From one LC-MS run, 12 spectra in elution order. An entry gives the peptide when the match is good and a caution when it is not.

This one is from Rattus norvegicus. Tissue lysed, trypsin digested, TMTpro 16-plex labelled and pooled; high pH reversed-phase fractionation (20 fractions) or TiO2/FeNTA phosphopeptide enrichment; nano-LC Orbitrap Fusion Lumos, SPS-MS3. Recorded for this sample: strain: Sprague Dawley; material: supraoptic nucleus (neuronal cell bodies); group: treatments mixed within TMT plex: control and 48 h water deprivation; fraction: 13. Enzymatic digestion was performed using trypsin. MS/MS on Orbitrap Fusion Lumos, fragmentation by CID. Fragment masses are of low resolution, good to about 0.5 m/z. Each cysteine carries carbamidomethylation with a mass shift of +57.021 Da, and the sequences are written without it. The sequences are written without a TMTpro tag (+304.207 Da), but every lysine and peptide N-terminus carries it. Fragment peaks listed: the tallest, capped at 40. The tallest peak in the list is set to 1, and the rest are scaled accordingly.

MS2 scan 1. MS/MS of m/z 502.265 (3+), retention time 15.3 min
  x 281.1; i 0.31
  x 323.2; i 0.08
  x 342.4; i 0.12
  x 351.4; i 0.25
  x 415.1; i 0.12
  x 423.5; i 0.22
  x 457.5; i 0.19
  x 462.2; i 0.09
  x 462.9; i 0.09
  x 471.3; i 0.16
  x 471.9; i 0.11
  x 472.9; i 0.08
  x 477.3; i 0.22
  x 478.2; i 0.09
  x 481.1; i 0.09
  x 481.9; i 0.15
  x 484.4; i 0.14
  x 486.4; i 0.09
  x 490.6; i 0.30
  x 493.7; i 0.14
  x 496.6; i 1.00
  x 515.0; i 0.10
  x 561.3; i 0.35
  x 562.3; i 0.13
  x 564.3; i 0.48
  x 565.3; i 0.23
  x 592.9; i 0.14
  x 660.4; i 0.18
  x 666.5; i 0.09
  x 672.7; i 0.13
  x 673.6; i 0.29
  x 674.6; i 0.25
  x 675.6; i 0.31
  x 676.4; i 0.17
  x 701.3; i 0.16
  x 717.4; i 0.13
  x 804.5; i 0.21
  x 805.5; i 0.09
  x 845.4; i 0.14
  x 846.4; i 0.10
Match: AGAGVGSHSSSQR, 99%
Modifications: only the fixed ones
Formula: C54[13C]7H102N20[15N]2O22
Explained intensity: 52%
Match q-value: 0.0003
Observed mass: 1503.773 Da
Marked peaks: 351.4: y6++, 423.5: y8++, 471.3: b8++, 477.3: y4+, 478.2: y4+ M+1, 496.6: precursor-H2O+++, 515.0: b9++, 561.3: b4+, 562.3: b4+ M+1, 564.3: y5+, 592.9: b11-H2O++, 660.4: b5+, 701.3: y6+, 717.4: b6+, 804.5: b7+, 805.5: b7+ M+1, 845.4: y8+

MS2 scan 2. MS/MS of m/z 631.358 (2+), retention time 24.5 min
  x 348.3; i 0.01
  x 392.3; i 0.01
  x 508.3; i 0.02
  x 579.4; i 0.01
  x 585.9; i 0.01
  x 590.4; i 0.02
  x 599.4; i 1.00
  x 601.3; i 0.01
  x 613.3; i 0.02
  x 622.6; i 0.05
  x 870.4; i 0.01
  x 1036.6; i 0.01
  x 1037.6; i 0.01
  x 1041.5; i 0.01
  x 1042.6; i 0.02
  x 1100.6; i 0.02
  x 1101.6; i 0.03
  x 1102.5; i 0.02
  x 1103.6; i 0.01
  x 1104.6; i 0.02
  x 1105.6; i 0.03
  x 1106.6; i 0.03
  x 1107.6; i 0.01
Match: SGSM(ox)AGK, 90%
Modifications: oxidation on M4
Formula: C40[13C]14H94N10[15N]4O17S
Explained intensity: 4%
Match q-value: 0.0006
Organism: Rattus norvegicus
Observed mass: 1260.701 Da
Marked peaks: 622.6: precursor-H2O++

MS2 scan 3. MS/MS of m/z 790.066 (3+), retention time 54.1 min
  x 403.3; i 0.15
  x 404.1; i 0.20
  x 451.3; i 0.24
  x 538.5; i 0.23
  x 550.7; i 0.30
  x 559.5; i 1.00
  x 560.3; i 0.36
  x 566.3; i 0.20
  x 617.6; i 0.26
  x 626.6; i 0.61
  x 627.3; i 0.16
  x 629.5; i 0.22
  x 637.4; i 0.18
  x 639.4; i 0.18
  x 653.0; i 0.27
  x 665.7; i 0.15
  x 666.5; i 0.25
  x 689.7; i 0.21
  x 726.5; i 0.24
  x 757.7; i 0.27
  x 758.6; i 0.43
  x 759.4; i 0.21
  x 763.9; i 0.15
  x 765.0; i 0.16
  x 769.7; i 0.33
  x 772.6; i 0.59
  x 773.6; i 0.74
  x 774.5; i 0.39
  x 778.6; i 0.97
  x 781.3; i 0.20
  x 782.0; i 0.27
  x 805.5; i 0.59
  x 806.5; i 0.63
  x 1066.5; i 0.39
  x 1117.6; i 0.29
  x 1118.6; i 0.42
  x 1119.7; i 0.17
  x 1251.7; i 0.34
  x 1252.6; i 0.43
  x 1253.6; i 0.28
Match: ADGDNSGTAGTPGGTPAADK, 90%
Modifications: only the fixed ones
Formula: C85[13C]14H160N24[15N]4O38
Explained intensity: 35%
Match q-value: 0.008
Organism: Rattus norvegicus
Observed mass: 2367.176 Da
Marked peaks: 403.3: y5++, 451.3: y1+, 559.5: y9++, 566.3: y2+, 617.6: b11-H2O++, 626.6: b11++, 629.5: y11-H2O++, 637.4: y3+, 773.6: b15-H2O++, 805.5: y5+, 1117.6: y9+, 1251.7: b11+

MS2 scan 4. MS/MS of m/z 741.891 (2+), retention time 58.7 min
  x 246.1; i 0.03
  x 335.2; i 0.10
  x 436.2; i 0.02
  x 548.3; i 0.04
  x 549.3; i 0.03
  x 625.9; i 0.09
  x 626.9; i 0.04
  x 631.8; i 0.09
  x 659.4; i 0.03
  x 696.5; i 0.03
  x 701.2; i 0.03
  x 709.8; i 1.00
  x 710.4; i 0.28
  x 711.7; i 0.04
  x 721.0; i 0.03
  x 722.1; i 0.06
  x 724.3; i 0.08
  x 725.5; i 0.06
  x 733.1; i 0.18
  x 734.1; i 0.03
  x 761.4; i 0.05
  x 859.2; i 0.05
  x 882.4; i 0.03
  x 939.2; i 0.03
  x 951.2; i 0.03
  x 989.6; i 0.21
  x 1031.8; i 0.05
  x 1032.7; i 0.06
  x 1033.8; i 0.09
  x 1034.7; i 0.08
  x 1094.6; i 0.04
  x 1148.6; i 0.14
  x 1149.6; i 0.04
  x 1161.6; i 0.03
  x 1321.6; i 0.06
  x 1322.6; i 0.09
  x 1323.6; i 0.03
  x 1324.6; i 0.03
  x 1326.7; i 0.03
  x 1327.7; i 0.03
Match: QLIMQNEM(ox)R, 75%; or QLIM(ox)QNEMR, 15%
The fragments leave the site open.
Organism: Rattus norvegicus
Observed mass: 1481.767 Da
Marked peaks for the leading candidate: 548.3: y4-NH3+, 659.4: b3+, 733.1: precursor-H2O++, 1161.6: b7+

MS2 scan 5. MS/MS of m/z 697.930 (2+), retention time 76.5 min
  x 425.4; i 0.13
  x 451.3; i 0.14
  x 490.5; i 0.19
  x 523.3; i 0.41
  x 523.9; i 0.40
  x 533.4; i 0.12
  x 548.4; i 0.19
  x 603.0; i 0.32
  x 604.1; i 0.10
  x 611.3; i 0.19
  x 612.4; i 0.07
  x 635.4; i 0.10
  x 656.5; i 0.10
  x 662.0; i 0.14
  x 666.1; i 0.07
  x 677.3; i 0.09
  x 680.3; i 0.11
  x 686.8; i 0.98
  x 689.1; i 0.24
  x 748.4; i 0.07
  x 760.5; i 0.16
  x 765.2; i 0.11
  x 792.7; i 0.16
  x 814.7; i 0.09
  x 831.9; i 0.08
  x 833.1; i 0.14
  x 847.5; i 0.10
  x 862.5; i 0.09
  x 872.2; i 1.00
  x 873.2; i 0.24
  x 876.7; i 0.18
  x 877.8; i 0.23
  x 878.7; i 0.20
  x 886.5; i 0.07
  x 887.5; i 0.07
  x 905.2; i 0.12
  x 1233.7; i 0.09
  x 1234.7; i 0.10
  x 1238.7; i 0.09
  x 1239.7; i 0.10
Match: LDNISPK, 45%; or IDNLSPK, 45%
Mass alone cannot separate the I and L versions.
Observed mass: 1393.845 Da
Marked peaks for the leading candidate: 451.3: y1+, 533.4: b2+, 548.4: y2+, 635.4: y3+, 689.1: precursor-H2O++, 748.4: y4+, 760.5: b4+, 847.5: b5+, 862.5: y5+

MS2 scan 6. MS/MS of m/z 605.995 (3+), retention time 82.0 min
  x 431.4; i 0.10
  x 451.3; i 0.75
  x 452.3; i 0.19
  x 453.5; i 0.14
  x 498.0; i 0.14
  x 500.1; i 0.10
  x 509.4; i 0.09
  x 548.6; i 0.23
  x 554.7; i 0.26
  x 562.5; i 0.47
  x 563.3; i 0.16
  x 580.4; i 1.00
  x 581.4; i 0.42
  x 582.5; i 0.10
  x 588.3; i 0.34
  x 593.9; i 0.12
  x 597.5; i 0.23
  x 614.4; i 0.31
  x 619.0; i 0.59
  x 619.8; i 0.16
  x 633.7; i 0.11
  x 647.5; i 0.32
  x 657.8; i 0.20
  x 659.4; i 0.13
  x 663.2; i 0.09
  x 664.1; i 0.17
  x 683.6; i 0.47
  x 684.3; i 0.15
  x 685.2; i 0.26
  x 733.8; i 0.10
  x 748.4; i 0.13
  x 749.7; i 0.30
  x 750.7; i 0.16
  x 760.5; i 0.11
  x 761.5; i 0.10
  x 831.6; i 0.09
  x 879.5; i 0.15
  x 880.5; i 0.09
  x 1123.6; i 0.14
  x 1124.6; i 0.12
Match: ENVTMDEIEK, 99%
Modifications: only the fixed ones
Formula: C65[13C]14H132N14[15N]4O27S
Explained intensity: 55%
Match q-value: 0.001
Observed mass: 1814.963 Da
Marked peaks: 431.4: b5-H2O++, 451.3: y1+, 452.3: y1+ M+1, 498.0: b6++, 562.5: b7++, 580.4: y2+, 581.4: y2+ M+1, 619.0: b8++, 647.5: b3+, 683.6: b9++, 748.4: b4+, 879.5: b5+, 880.5: b5+ M+1, 1123.6: b7+, 1124.6: b7+ M+1

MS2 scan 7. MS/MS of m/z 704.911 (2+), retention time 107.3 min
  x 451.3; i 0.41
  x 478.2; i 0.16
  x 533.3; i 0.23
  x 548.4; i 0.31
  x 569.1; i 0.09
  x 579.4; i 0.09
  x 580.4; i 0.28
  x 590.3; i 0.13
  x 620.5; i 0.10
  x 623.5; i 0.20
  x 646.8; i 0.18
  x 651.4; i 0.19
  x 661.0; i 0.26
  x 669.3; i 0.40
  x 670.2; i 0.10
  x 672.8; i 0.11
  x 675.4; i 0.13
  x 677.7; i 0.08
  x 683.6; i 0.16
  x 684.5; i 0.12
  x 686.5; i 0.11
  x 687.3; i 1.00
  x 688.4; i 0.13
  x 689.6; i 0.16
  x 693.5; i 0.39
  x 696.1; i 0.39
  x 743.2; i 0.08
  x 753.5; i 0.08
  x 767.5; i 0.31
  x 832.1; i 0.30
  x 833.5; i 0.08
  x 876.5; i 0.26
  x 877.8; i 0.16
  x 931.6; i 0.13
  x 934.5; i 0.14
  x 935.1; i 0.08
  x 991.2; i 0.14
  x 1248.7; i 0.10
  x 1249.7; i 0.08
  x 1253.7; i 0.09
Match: LDGLVEFGVR, 90%
Modifications: only the fixed ones
Formula: C58[13C]7H106N14[15N]2O18
Explained intensity: 18%
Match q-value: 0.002
Organism: Rattus norvegicus
Observed mass: 1407.807 Da
Marked peaks: 478.2: y4+, 533.3: b2+, 590.3: b3+, 675.4: a4+, 696.1: precursor-H2O++, 876.5: y8+, 931.6: b6+

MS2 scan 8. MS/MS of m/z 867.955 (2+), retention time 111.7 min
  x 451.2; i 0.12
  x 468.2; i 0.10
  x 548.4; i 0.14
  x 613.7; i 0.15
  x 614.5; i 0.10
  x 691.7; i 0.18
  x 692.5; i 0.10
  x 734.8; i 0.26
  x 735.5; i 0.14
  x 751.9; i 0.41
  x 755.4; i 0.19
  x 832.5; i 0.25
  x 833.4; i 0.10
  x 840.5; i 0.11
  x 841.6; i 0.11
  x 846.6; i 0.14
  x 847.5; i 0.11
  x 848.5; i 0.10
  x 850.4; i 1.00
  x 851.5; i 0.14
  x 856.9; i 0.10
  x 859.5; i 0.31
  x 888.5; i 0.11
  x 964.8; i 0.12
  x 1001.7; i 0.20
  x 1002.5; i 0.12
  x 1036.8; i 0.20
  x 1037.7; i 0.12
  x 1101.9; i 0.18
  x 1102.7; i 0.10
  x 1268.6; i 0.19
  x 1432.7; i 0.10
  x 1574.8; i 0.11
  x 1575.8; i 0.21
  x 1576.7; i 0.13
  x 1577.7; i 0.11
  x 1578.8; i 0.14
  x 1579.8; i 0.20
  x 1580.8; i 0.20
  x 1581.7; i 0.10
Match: YSFWLTTVEER, 90%
Modifications: only the fixed ones
Formula: C75[13C]7H120N16[15N]2O23
Explained intensity: 6%
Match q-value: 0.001
Observed mass: 1733.895 Da
Marked peaks: 468.2: b1+, 888.5: b4+, 1001.7: b5+

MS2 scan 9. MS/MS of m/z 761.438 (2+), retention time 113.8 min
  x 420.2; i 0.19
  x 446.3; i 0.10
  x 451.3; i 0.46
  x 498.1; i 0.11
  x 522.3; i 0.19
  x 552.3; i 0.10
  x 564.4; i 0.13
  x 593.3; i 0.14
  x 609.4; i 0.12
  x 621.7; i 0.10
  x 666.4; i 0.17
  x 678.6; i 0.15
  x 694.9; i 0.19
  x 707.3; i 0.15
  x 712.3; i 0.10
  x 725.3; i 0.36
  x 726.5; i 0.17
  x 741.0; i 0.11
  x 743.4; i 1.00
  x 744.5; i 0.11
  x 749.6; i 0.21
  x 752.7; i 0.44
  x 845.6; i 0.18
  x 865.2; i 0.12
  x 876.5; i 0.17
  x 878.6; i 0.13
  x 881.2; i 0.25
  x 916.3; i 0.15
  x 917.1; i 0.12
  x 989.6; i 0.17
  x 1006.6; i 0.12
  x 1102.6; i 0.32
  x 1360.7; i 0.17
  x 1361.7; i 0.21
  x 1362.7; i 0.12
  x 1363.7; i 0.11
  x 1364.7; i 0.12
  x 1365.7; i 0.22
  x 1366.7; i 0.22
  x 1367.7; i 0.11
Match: DTLELLLMNR, 60%
Observed mass: 1520.861 Da
Marked peaks: 420.2: y3+ or b1+, 752.7: precursor-H2O++, 876.5: b5+, 989.6: b6+, 1102.6: y9+

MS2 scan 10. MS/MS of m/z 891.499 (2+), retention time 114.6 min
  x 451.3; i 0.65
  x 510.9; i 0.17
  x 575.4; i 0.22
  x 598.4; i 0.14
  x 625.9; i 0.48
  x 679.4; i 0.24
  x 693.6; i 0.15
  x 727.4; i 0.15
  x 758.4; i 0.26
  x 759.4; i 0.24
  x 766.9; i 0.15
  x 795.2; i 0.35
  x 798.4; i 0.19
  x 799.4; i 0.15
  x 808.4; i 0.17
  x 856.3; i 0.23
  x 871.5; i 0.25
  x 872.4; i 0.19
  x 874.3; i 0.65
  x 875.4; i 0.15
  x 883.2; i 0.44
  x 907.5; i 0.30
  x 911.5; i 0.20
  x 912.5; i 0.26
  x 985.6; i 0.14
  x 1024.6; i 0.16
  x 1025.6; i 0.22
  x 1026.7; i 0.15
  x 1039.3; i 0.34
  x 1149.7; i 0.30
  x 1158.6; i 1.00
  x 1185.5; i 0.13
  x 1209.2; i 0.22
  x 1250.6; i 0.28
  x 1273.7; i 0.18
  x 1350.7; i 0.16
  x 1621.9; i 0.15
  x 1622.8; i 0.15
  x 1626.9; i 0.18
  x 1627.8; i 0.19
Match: QYMALLCFK, 99%
Modifications: only the fixed ones
Formula: C70[13C]14H134N14[15N]4O19S2
Explained intensity: 19%
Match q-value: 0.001
Organism: Rattus norvegicus
Observed mass: 1780.983 Da
Marked peaks: 451.3: y1+, 598.4: y2+, 727.4: b3+, 758.4: y3+, 798.4: b4+, 871.5: y4+, 911.5: b5+, 1024.6: b6+

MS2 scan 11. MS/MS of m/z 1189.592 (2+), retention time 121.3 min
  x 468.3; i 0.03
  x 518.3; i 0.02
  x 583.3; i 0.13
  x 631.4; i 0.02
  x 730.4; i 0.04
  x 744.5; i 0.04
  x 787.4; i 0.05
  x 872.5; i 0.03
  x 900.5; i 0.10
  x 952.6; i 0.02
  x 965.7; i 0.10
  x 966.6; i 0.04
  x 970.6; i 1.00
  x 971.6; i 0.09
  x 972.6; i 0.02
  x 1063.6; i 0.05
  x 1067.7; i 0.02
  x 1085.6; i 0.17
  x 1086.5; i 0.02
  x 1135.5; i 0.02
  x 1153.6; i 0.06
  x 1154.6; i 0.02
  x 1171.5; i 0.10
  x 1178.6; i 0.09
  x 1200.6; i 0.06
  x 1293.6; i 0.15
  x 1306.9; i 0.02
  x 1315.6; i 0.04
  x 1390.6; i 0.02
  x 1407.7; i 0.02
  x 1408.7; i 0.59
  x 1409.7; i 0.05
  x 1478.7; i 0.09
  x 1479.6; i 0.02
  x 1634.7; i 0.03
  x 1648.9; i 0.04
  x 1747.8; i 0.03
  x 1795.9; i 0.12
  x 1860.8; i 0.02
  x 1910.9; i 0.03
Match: YDFGIYDDDPEIITLER, 99%
Modifications: only the fixed ones
Formula: C102[13C]7H161N21[15N]2O36
Explained intensity: 89%
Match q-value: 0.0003
Organism: Rattus norvegicus
Observed mass: 2377.169 Da
Marked peaks: 468.3: b1+, 518.3: y4+, 583.3: b2+, 631.4: y5+, 730.4: b3+, 744.5: y6+, 787.4: b4+, 872.5: a5+, 900.5: b5+, 952.6: y8-H2O+, 970.6: y8+, 971.6: y8+ M+1, 1063.6: b6+, 1067.7: y9-H2O+, 1085.6: y9+, 1086.5: y9+ M+1, 1178.6: b7+, 1200.6: y10+, 1293.6: b8+, 1315.6: y11+, 1390.6: b9-H2O+, 1408.7: b9+, 1409.7: b9+ M+1, 1478.7: y12+, 1479.6: y12+ M+1, 1634.7: b11+, 1648.9: y14+, 1747.8: b12+, 1795.9: y15+, 1860.8: b13+, 1910.9: y16+

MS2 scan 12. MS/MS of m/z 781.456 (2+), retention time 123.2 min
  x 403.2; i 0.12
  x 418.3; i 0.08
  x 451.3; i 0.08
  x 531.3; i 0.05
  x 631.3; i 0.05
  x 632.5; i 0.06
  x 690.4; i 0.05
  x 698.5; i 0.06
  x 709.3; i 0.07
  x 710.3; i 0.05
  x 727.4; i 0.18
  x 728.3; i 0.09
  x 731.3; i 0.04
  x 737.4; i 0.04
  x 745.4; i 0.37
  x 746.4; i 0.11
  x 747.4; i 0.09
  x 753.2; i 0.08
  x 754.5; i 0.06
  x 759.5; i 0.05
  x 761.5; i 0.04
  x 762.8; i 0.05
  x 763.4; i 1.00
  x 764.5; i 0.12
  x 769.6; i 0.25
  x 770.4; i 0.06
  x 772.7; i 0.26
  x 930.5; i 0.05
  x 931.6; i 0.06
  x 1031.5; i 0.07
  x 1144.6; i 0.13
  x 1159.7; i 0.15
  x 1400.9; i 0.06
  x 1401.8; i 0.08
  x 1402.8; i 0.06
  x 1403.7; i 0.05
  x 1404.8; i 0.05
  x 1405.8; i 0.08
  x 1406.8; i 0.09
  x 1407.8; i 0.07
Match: LLTLWLDNNR, 99%
Modifications: only the fixed ones
Formula: C65[13C]7H117N17[15N]2O19
Explained intensity: 34%
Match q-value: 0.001
Organism: Rattus norvegicus
Observed mass: 1560.897 Da
Marked peaks: 403.2: y3+, 418.3: b1+, 531.3: b2+, 631.3: y5+, 632.5: b3+, 745.4: b4+, 746.4: b4+ M+1, 772.7: precursor-H2O++, 930.5: y7+, 931.6: b5+, 1031.5: y8+, 1144.6: y9+, 1159.7: b7+